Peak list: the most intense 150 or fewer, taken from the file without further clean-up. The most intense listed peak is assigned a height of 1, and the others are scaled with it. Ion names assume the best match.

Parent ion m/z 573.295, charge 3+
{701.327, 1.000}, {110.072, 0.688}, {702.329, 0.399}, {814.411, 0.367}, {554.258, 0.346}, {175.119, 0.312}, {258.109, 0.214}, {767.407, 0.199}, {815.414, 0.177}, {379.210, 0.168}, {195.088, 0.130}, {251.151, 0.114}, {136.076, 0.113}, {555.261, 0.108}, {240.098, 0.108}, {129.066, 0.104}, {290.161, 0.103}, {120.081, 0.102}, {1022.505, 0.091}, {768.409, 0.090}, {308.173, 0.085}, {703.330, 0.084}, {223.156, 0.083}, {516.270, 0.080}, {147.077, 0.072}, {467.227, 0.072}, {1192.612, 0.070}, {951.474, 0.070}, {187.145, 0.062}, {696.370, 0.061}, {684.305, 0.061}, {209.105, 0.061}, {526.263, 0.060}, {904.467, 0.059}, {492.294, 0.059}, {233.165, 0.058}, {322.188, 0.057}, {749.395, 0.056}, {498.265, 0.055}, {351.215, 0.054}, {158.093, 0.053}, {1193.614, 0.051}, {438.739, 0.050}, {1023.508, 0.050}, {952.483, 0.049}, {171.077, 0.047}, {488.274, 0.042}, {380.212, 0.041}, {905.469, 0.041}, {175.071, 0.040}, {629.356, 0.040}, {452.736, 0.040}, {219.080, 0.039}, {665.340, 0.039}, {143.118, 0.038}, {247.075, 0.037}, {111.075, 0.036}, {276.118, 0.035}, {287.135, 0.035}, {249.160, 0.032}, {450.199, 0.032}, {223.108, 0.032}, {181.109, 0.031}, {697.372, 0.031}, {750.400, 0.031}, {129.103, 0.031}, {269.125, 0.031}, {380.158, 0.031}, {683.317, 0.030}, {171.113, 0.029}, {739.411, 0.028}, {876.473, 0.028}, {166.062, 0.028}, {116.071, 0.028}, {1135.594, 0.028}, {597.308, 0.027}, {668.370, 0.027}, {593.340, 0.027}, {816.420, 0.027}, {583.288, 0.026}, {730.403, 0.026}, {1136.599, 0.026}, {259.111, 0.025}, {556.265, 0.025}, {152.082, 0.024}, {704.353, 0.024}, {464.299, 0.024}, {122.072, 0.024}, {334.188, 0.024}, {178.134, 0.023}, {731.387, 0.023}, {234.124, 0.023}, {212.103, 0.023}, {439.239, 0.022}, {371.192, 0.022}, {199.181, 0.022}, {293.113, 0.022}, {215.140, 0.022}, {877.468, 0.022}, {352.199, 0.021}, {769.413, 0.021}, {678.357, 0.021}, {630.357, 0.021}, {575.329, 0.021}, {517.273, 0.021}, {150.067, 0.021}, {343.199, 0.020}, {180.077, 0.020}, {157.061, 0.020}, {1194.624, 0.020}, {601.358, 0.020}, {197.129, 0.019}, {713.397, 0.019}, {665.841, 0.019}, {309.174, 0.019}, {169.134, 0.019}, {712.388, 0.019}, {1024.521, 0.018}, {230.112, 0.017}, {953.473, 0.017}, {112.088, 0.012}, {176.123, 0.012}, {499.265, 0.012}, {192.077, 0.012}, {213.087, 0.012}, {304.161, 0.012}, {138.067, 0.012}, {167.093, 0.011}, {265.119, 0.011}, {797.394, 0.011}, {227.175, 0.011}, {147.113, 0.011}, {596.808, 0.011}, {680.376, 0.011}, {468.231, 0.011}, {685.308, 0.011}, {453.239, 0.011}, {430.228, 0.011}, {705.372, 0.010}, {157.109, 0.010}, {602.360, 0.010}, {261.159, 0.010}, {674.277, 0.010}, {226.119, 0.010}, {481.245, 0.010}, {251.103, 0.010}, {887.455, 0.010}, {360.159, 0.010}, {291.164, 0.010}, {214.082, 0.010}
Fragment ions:
H immonium: 110.07
H immonium isotope: 111.08
R-NH3 immonium: 112.09
F immonium: 120.08
Y immonium: 136.08
int. GL-CO: 143.12
a2: 147.08
b2-H2O: 157.06
y1-H2O: 157.11
y1-NH3: 158.09
int. HG-CO: 167.09
int. GL: 171.11
b2: 175.07
y1: 175.12
y1 isotope: 176.12
int. AH-CO: 181.11
int. TL-CO: 187.15
int. HG: 195.09
int. TL-H2O: 197.13
int. AH: 209.11
int. TL: 215.14
int. SY-CO: 223.11
int. LH-CO: 223.16
int. IF-CO: 233.17
int. SY: 251.10
int. LH: 251.15
b3-H2O: 258.11
b3-H2O isotope: 259.11
int. IF: 261.16
int. YE-CO: 265.12
b3: 276.12
y2-NH3: 287.14
int. YE: 293.11
y2: 304.16
int. LHG: 308.17
int. LHG isotope: 309.17
int. LAH: 322.19
int. TLH-H2O: 334.19
int. TLH: 352.20
b4-H2O: 371.19
int. HGLA: 379.21
int. HGLA isotope: 380.21
y3-NH3: 450.20
b9++: 452.74
b9++ isotope: 453.24
y3: 467.23
y3 isotope: 468.23
a5: 498.27
a5 isotope: 499.27
b5: 526.26
y4: 554.26
y4 isotope: 555.26
y4 2nd isotope: 556.27
b6: 583.29
y10++: 596.81
y11++: 665.34
y11++ isotope: 665.84
a7: 668.37
b7-H2O: 678.36
y5-H2O: 683.32
y5-NH3: 684.31
y5-NH3 isotope: 685.31
b7: 696.37
b7 isotope: 697.37
y5: 701.33
y5 isotope: 702.33
y5 2nd isotope: 703.33
a8: 739.41
b8-H2O: 749.40
b8-H2O isotope: 750.40
b8: 767.41
b8 isotope: 768.41
b8 2nd isotope: 769.41
y6: 814.41
y6 isotope: 815.41
y6 2nd isotope: 816.42
a9: 876.47
b9: 904.47
b9 isotope: 905.47
y7: 951.47
y7 isotope: 952.48
y8: 1022.51
y8 isotope: 1023.51
y9: 1135.59
y9 isotope: 1136.60
y10: 1192.61
y10 isotope: 1193.61
y10 2nd isotope: 1194.62
What it could be:
1. SSTLHGLAHIFSYER (secure)
Mods: none | Explained intensity: 81% | Cleavages seen: 13 of 14 | Taxon: Homo sapiens | Residues whose order the peaks leave open: none

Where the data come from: The analysed material came from Homo sapiens. Acquired with HCD fragmentation.